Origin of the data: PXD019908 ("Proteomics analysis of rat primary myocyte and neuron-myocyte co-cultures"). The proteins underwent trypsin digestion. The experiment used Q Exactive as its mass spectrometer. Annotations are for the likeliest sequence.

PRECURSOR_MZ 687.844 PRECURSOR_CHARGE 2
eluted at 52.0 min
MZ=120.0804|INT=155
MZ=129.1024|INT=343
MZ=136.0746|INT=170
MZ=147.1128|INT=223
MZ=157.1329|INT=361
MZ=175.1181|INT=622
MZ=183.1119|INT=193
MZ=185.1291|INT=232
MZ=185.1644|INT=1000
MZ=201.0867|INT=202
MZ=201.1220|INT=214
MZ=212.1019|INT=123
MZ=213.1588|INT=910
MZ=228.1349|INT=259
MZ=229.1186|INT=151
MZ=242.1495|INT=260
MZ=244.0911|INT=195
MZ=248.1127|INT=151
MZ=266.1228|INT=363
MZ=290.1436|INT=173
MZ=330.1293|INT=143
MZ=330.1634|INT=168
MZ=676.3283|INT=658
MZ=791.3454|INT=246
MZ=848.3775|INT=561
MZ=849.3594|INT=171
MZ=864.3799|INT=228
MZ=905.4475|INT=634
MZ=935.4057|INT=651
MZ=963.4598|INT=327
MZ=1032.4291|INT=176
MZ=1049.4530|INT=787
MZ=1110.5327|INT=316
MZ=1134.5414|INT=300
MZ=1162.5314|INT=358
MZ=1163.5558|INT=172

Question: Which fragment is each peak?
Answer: 175.1181 (y1 +R), 290.1436 (y2 +D), 676.3283 (y6), 791.3454 (y7 +N(+0.98)), 848.3775 (y8 +G), 935.4057 (y9 +S), 1049.4530 (y10 +N), 1162.5314 (y11 +I), 213.1588 (b2 +LV), 1032.4291 (y10-NH3), 185.1644 (a2), 183.1119 (internal TV-H2O), 201.1220 (internal TV), 228.1349 (internal IN), 229.1186 (internal VE), 330.1634 (internal TVE)

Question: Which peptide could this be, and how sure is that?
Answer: LVINSGN(+0.98)GTVEDR 99%